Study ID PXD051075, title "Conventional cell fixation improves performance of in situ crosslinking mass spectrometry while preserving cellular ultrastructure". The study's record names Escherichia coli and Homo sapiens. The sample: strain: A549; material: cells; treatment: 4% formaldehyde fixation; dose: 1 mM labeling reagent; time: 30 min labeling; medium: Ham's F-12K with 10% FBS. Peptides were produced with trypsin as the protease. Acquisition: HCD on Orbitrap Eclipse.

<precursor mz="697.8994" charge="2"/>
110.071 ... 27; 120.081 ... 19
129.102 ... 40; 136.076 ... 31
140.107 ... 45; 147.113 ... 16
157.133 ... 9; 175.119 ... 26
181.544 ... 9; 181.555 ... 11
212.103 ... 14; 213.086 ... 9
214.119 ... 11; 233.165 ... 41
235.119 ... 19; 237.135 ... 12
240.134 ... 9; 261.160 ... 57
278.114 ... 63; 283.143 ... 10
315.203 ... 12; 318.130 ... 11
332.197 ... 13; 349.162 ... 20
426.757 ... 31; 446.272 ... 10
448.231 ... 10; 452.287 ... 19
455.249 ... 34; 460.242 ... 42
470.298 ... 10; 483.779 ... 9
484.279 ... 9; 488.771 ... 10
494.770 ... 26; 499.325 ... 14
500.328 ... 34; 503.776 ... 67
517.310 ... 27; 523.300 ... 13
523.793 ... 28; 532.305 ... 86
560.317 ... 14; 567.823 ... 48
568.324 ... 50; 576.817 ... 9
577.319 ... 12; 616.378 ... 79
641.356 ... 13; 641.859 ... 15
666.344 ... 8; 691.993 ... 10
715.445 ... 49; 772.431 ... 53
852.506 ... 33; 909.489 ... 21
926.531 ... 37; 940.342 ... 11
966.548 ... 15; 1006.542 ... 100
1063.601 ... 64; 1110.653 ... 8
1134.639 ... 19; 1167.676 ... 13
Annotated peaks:
110.07,Imm-H
120.08,Imm-F
175.12,y1
212.10,internal-PN
233.17,a2
237.14,internal-HV
261.16,b2
332.20,b3
349.16,internal-PNH
426.76,y7^2+
446.27,y3
448.23,internal-PNHV
483.78,y8^2+
484.28,y8^2+ 13C
517.31,y4
523.30,y9-H2O^2+
523.79,y9-NH3^2+
532.31,y9^2+
567.82,y10^2+
568.32,y10^2+ 13C
616.38,y5
641.36,y11^2+
641.86,y11^2+ 13C
715.45,y6
852.51,y7
966.55,y8
1063.60,y9
1134.64,y10
Best match: IFAPNHVVAK(+56.03)SR
P(correct): 85%
Mods: propionylation on K10
Elemental formula: C64H103N19O16
Intensity explained: 49%
Bond coverage: 10 of 11
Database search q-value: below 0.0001
Source protein: Large ribosomal subunit protein eL20 (RPL18A, Q02543)
Observed mass: 1393.784 Da
Residues whose order the peaks leave open: K10-S11